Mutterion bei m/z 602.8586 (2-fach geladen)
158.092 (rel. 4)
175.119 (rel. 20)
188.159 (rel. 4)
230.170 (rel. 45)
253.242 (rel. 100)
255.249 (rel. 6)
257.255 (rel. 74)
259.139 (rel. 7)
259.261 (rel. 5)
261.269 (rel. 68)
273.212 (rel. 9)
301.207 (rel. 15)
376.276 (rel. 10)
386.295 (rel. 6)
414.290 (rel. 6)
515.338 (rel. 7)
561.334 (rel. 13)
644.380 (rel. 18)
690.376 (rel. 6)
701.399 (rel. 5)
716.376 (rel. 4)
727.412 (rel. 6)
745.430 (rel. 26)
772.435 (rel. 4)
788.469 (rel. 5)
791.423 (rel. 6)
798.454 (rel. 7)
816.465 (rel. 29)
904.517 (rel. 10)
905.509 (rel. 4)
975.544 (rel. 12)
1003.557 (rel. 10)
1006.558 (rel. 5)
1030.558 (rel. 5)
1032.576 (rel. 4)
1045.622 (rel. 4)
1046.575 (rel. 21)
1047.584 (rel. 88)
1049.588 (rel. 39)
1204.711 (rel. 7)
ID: (tmt)-ALTETAITR
Estimated probability: 99%
Calculated mass: 1203.7026 Da
Precursor error: +0.0 ppm
Matched peaks: 158.092 y1-NH3, 175.119 y1, 230.170 whole tag, 259.139 y2-NH3, 273.212 a1, 301.207 b1, 386.295 a2, 414.290 b2, 515.338 b3, 561.334 y5, 644.380 b4, 690.376 y6, 727.412 b5-H2O, 745.430 b5, 788.469 a6, 791.423 y7, 798.454 b6-H2O, 816.465 b6, 1204.711 precursor

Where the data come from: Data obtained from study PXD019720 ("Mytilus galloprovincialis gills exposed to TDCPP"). Sampled organism(s): Mytilus galloprovincialis. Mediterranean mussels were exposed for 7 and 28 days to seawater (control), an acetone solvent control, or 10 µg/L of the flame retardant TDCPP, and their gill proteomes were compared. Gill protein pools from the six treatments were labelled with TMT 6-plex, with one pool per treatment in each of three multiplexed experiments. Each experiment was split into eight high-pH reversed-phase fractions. Sample details: run type: fraction series; material: gills; mixed conditions: control, solvent control (acetone) and TDCPP 10 µg/L at 7 and 28 days; extract: high pH reversed-phase peptide fraction; fraction: fraction 4. Protein digestion was performed with trypsin. Recorded on LTQ Orbitrap Elite.